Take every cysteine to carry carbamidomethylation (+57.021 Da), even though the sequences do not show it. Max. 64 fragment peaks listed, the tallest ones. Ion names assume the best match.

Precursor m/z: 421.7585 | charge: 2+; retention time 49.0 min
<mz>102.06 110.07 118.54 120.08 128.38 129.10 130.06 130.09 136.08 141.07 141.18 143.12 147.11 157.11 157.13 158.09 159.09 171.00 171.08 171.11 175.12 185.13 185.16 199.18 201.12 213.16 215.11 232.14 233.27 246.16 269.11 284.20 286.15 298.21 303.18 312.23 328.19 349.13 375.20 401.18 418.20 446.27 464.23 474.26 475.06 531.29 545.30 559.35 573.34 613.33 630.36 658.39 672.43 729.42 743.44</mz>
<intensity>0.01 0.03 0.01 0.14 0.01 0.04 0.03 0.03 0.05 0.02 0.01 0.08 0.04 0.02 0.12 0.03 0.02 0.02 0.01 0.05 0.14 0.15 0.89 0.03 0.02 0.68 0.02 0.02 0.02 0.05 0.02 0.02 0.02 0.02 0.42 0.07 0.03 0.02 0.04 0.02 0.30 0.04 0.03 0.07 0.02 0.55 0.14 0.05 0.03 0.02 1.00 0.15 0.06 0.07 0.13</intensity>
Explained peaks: 157.11: y1-H2O, 158.09: y1-NH3, 175.12: y1, 185.16: a2, 213.16: b2, 215.11: y2-NH3, 232.14: y2, 286.15: y3-NH3, 303.18: y3, 312.23: b3, 328.19: internal-VLD, 401.18: y4-NH3, 418.20: y4, 531.29: y5, 613.33: y6-NH3, 630.36: y6, 743.44: y7
Peptide call: VLVLDAGR
ID confidence: 99%
Molecular formula: C37H67N11O11 | Error: +0.3 ppm | Cleavages seen: 7 of 7 | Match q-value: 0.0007 | Precursor neutral mass: 841.502 Da | Order not shown by the fragments: none

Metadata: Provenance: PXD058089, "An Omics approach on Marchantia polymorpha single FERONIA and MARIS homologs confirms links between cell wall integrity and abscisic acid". Derived from Marchantia polymorpha. The study compares Marchantia polymorpha knock-down mutants of the FERONIA homolog (Mpfer-1) and the MARIS homolog (Mpmri-1) with wild-type Tak-1 and Tak-2 by transcriptomics and proteomics. It asks how these cell wall integrity components regulate defense and abscisic acid responses. Sample conditions: run type: fraction series; material: thallus with rhizoids; pooled conditions: Tak-1, Tak-2, Mpfer-1, Mpmri-1; extract: strong cation exchange fractionation; fraction: SCX fraction 7. Cleavage enzyme: trypsin. MS/MS on Q Exactive Plus, fragmentation by HCD.